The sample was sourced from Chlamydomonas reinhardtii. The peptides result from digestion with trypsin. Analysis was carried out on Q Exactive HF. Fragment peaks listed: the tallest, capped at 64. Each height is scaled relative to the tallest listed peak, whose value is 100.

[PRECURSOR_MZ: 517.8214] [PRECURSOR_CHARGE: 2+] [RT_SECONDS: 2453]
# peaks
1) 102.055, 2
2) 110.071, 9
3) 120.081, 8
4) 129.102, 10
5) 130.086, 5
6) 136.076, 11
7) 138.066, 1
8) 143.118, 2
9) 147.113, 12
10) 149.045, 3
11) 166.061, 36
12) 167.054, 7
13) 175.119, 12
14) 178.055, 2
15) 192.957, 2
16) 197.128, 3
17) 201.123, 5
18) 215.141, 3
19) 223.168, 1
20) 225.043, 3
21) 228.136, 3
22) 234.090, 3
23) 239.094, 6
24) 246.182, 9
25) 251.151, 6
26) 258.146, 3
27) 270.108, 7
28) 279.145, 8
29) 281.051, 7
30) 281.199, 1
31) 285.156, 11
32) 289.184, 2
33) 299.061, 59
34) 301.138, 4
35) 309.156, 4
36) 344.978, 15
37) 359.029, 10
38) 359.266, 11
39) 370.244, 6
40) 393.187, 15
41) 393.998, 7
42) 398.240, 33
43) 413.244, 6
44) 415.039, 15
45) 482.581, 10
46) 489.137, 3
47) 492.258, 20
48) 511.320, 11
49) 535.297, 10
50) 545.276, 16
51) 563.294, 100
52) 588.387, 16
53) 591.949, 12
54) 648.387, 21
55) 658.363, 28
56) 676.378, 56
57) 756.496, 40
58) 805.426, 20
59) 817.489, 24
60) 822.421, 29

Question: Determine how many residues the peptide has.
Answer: 10 residues in total.

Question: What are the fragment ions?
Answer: immonium H = 110.07 | y1-H2O+ = 129.10 | y1-NH3+ = 130.09 | a1+ = 138.07 | y1+ = 147.11 | b1+ = 166.06 | int(LGG) = 228.14 | y2+ = 246.18 | a2+ = 251.15 | b2+ = 279.15 | int(GGVA) = 285.16 | y3+ = 359.27 | y8-NH3++ = 370.24 | b4+ = 393.19 | b5+ = 492.26 | a6+ = 535.30 | b6-H2O+ = 545.28 | b6+ = 563.29 | a7+ = 648.39 | b7-H2O+ = 658.36 | b7+ = 676.38 | y8+ = 756.50

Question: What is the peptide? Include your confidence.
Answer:
  (fo)-HLGGVAIIVK	90%

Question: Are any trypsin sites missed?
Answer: No missed sites.